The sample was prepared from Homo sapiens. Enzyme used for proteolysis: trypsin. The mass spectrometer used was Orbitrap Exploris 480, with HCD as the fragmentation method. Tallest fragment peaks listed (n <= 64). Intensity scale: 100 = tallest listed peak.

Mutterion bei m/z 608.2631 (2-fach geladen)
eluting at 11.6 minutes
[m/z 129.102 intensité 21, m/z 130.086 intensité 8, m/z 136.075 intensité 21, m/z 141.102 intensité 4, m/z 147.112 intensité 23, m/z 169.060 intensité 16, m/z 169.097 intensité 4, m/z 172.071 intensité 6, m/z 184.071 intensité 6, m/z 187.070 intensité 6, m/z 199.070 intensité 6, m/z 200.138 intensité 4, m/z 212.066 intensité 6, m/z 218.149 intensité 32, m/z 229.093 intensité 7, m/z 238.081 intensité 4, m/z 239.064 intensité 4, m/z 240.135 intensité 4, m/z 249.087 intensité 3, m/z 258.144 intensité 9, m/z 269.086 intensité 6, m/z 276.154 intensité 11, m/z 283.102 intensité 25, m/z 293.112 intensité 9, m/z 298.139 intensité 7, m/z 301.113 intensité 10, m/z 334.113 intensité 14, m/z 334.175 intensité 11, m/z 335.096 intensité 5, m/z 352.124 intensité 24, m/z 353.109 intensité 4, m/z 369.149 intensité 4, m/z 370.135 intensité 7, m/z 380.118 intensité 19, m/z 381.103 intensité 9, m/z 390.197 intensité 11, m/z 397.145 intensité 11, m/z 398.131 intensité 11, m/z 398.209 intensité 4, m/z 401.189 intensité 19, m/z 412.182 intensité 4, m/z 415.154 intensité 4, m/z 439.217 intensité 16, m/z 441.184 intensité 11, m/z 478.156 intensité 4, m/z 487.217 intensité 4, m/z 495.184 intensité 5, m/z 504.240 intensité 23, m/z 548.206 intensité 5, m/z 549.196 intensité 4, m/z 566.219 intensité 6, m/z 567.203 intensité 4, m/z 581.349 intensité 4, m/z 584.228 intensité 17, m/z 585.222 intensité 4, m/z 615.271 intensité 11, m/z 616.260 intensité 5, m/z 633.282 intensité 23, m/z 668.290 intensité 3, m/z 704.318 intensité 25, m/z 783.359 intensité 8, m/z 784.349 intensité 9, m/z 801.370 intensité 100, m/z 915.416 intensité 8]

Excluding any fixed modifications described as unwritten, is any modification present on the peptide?
None.

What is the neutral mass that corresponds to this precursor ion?
The value is 1214.512 Da, the product of (m/z − 1.00728) and 2.

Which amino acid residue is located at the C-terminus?
It is lysine (K).

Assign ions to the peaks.
y1 +K at 147.112; y2 +A at 218.149; y4 +GD at 390.197; y5 +N at 504.240; y6 +E at 633.282; y7 +A at 704.318; y8 +P at 801.370; y8 2+ at 401.189; y9 +N at 915.416; b2 +EG at 187.070; b3 +N at 301.113; b4 +N at 415.154; y1-H2O at 129.102; y1-NH3 at 130.086; y2-H2O at 200.138; y5-NH3 at 487.217; y6-H2O at 615.271; y6-NH3 at 616.260; y8-H2O at 783.359; y8-NH3 at 784.349; b2-H2O at 169.060; b3-H2O at 283.102; b4-H2O at 397.145; b4-NH3 at 398.131; b5-NH3 at 495.184; b6-NH3 at 566.219; int PA-CO at 141.102; int PA at 169.097; int GN at 172.071; int NN at 229.093; int PAE at 298.139; int NPAE at 412.182; int PAENGD at 584.228

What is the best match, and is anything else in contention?
1) EGNNPAENGDAK, 0.99